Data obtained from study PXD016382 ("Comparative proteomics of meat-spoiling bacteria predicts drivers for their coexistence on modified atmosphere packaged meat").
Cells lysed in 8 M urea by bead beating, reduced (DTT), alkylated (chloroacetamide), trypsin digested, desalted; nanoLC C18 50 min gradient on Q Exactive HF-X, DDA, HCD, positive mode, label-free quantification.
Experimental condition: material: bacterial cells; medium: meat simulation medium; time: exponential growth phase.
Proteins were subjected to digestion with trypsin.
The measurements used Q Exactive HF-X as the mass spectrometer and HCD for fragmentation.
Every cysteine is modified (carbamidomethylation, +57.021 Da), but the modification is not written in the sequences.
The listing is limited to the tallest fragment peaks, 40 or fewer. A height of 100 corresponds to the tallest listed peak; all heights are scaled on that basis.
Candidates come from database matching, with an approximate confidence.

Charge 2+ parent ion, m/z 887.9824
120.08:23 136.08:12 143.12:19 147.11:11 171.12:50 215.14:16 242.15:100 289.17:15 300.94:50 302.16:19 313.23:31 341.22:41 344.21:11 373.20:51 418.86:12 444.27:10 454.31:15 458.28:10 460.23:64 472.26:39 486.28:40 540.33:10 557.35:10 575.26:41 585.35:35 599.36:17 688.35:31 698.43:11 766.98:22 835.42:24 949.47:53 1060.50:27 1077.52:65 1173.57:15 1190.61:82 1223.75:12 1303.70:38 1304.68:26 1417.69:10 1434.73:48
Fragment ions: 289.17 = y2 +RN, 460.23 = y4 +GN, 575.26 = y5 +D, 688.35 = y6 +L, 835.42 = y7 +F, 949.47 = y8 +N, 1077.52 = y9 +Q, 1190.61 = y10 +L, 1303.70 = y11 +I, 1434.73 = y12 +M, 171.12 = b2 +VA, 242.15 = b3 +A, 341.22 = b4 +V, 472.26 = b5 +M, 585.35 = b6 +I, 698.43 = b7 +L, 1060.50 = y9-NH3, 1173.57 = y10-NH3, 1417.69 = y12-NH3, 143.12 = a2, 313.23 = a4, 444.27 = a5, 557.35 = a6, 302.16 = int AVM, 344.21 = int VMI, 373.20 = int AAVM, 486.28 = int MILQ, 120.08 = immonium F
Assignment: VAAVMILQNFLDGNRN (confidence 99%)
Molecular formula: C77H127N23O23S
Theoretical neutral mass: 1773.9196 Da
Mass error: +17.3 ppm
Intensity explained: 82%
Order not fixed by the main ion series: V1-A2, G13-N14, R15-N16